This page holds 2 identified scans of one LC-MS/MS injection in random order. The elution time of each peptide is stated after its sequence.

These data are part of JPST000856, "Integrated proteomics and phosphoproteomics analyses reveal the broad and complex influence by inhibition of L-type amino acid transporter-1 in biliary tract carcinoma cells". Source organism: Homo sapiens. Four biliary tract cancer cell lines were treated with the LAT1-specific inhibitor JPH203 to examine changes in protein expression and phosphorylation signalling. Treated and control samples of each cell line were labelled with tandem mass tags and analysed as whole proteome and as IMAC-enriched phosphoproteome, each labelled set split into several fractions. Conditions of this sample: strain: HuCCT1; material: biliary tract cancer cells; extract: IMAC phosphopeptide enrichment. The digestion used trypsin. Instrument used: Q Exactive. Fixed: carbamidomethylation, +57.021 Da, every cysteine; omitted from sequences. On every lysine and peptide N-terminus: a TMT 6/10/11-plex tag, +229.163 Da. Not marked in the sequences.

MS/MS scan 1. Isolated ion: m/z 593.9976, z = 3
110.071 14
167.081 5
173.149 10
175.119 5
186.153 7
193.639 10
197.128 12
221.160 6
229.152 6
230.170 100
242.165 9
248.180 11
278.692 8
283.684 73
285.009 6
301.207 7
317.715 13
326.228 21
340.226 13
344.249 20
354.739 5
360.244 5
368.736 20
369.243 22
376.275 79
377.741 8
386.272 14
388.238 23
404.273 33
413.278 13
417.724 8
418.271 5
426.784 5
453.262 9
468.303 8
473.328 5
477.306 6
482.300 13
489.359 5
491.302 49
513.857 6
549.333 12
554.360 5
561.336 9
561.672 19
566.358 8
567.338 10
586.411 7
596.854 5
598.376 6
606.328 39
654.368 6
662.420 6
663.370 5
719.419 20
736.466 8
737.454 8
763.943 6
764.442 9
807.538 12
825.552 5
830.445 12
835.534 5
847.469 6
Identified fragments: 376.275 (y1 +K), 491.302 (y2 +D), 606.328 (y3 +D), 719.419 (y4 +L), 847.469 (y5 +Q), 386.272 (b1 +R), 193.639 (b1(2+)), 242.165 (b2(2+) +P), 417.724 (b5(2+) +T[+79.9663]LG), 830.445 (y5-NH3), 566.358 (b3-H3PO4), 283.684 (b3-H3PO4(2+)), 340.226 (b4-H3PO4(2+)), 736.466 (b5-H3PO4), 368.736 (b5-H3PO4(2+)), 835.534 (b6-H3PO4), 418.271 (b6-H3PO4(2+)), 482.300 (b7-H3PO4(2+)), 561.336 (precursor-H3PO4(3+)), 230.170 (cleaved tag)
Possible identities:
  RPT[+79.9663]LGVQLDDK (confidence 99%)
Eluted at 65.6 min

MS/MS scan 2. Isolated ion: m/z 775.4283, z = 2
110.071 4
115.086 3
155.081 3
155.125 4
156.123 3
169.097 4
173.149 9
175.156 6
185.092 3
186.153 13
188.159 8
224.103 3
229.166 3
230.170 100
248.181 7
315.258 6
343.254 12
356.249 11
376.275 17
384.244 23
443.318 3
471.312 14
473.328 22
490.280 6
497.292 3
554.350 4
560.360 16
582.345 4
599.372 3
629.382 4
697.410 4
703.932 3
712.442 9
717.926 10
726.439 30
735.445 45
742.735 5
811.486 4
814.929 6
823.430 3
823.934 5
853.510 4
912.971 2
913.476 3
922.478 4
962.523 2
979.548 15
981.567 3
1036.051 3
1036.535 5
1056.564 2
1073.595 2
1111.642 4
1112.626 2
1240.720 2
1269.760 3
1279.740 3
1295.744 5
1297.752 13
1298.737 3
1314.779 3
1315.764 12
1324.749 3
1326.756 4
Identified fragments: 376.275 (y1 +K), 473.328 (y2 +P), 343.254 (b1 +L), 471.312 (b2 +Q), 697.410 (b4 +PE), 853.510 (b5 +R), 599.372 (y4-H3PO4), 981.567 (y7-H3PO4), 979.548 (b7-H3PO4), 490.280 (b7-H3PO4(2+)), 315.258 (a1), 443.318 (a2), 726.439 (precursor-H3PO4(2+)), 230.170 (cleaved tag)
Possible identities:
  LQPERGS[+79.9663]PK (confidence 99%)
Eluted at 44.4 min